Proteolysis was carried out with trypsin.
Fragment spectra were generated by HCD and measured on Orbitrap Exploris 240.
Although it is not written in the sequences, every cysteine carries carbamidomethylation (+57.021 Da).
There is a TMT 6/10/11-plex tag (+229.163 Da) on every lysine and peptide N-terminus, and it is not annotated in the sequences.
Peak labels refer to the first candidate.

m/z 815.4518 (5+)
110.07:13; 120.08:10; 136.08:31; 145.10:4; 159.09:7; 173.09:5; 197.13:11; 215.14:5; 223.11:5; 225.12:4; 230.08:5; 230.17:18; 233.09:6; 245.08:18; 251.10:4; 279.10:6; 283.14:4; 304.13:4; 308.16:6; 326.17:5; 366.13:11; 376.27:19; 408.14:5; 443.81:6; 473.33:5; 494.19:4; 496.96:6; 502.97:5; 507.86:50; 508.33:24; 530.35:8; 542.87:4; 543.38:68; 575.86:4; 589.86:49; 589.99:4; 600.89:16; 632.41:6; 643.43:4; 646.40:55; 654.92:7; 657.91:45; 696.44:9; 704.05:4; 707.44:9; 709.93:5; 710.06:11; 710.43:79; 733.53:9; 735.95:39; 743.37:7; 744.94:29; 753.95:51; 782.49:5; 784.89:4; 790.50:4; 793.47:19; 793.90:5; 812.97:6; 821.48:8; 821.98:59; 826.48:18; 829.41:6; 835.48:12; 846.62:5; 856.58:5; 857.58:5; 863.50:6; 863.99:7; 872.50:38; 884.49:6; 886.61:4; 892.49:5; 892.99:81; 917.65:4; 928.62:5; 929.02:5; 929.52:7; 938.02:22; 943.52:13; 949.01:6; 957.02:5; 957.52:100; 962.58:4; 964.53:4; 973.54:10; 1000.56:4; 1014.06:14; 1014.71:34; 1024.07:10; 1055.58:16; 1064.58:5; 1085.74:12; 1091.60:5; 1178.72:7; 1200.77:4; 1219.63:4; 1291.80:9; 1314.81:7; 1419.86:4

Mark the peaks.
y(1) +K 376.27; y(2) +K 733.53; y(3) +L 846.62; y(4) +A 917.65; y(5) +P 1014.71; y(5)++ 507.86; y(6) +A 1085.74; y(6)++ 543.38; y(7) +D 1200.77; y(7)++ 600.89; y(8) +N 1314.81; y(8)++ 657.91; y(9)++ +V 707.44; y(10)++ +G 735.95; y(11)++ +D 793.47; y(12)++ +G 821.98; y(13)++ +T 872.50; y(14)++ +M 938.02; y(15)++ +A 973.54; y(16)++ +T 1024.07; b(4) 886.61; b(4)++ 443.81; b(5)++ +E 508.33; b(6) +Y 1178.72; b(6)++ 589.86; b(7) +L 1291.80; b(7)++ 646.40; b(8) +Q 1419.86; b(8)++ 710.43; b(9)++ +S 753.95; b(10)++ +Y 835.48; b(11)++ +D 892.99; b(12)++ +E 957.52; b(13)++ +I 1014.06; b(14)++ +T 1064.58; y(12)-H2O++ 812.97; y(13)-H2O++ 863.50; y(13)-NH3++ 863.99; y(14)-H2O++ 929.02; y(14)-NH3++ 929.52; y(15)-H2O++ 964.53; b(9)-H2O++ 744.94; b(10)-H2O++ 826.48; b(11)-NH3++ 884.49; b(12)-NH3++ 949.01; b(14)-H2O++ 1055.58; internal TA-CO 145.10; internal TA 173.09; internal IT-H2O 197.13; internal IT 215.14; internal SY-CO 223.11; internal ND 230.08; internal MT 233.09; internal DE 245.08; internal SY 251.10; internal YD 279.10; internal TAM 304.13; internal SYD 366.13; internal YDE 408.14; internal QSYD 494.19; imm(Y) 136.08; tag ion 230.17

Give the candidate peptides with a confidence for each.
SKIVEYLQSYDEITAMTGDGVNDAPALKK, 99%
Looks chimeric with: YQVFFFGTHETAFLGPK/3 at m/z 816.44, with y(2) 473.33; y(3) 530.35; y(4) 643.43; y(5) 790.50; y(7) 962.58; b(8) 1219.63